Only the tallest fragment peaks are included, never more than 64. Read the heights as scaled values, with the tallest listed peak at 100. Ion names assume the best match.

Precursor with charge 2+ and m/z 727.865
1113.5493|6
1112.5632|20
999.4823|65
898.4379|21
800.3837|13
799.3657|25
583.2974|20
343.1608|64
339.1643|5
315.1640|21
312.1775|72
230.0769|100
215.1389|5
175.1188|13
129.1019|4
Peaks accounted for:
175.1188: y_1
215.1389: internal-IT
230.0769: b_2
312.1775: y_2
315.1640: a_3
343.1608: b_3
583.2974: y_5
799.3657: y_7
898.4379: y_8
999.4823: y_9
1112.5632: y_10
Possible identities:
  DNLITVSEGVDHR	very high
Modifications: none
Molecular formula: C60H99N19O23
Backbone bonds with an ion: 8 of 12
Protein match: Inosine-5'-monophosphate dehydrogenase (guaB, A0A0H3C768)

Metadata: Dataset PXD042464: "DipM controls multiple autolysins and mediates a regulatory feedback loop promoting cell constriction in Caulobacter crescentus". The origin of the sample is Caulobacter vibrioides. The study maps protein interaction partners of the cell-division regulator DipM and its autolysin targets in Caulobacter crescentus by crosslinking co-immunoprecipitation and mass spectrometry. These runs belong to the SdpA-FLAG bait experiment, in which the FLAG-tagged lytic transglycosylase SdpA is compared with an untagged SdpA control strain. Sample details: strain: NA1000 derivative; material: cells; extract: anti-FLAG co-immunoprecipitation after formaldehyde crosslinking. The protein sample was treated with trypsin for digestion. The fragmentation method was HCD, and the measurements were made on Q Exactive Plus.